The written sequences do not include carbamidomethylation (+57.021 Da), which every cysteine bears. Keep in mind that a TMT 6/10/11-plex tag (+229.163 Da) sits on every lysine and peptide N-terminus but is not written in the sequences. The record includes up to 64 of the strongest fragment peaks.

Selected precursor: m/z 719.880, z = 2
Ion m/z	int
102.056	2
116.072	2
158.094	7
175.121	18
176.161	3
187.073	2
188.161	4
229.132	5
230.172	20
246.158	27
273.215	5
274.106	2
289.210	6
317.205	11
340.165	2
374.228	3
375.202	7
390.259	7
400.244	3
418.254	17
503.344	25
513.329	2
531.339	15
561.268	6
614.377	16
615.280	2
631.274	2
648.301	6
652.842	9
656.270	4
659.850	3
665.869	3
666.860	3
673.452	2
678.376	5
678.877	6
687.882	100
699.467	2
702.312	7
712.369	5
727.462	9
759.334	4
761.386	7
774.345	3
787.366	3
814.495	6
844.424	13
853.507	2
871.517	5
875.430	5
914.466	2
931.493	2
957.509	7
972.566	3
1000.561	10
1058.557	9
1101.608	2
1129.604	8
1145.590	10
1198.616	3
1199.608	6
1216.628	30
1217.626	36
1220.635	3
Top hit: STIM[Oxidation]LSGEEAR (high, 99%)
Mods: oxidation on M4
Chemical formula: C56[13C]4H104N15[15N]O22S
Calculated monoisotopic mass: 1437.7336 Da
Intensity explained: 68%
Backbone bonds with an ion: 9 of 10
Source protein: 60 kDa chaperonin (Dhaf_0740, B8FW18)
Residues: 2-12
Observed mass: 1437.745 Da
Identified fragments: 175.121 [y1]; 246.158 [y2]; 375.202 [y3]; 561.268 [y5]; 648.301 [y6]; 761.386 [y7]; 317.205 [b1]; 418.254 [b2]; 531.339 [b3]; 678.376 [b4]; 158.094 [y1-NH3]; 229.132 [y2-NH3]; 631.274 [y6-NH3]; 844.424 [y8-CH4SO]; 957.509 [y9-CH4SO]; 1058.557 [y10-CH4SO]; 400.244 [b2-H2O]; 513.329 [b3-H2O]; 614.377 [b4-CH4SO]; 727.462 [b5-CH4SO]; 814.495 [b6-CH4SO]; 871.517 [b7-CH4SO]; 1000.561 [b8-CH4SO]; 1129.604 [b9-CH4SO]; 289.210 [a1]; 390.259 [a2]; 503.344 [a3]; 687.882 [p-CH4SO^2]; 274.106 [int SGE]; 102.056 [immonium E]; 230.172 [cleaved tag]

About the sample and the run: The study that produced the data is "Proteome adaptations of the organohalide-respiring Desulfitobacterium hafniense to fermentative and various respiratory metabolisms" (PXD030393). The sample under study is from Desulfitobacterium hafniense DCB-2. The sample: strain: DCB-2; material: cells; extract: OFF-Gel peptide fraction; fraction: 02. Protease used: trypsin. Fragment spectra were generated by HCD and measured on Orbitrap Fusion Lumos.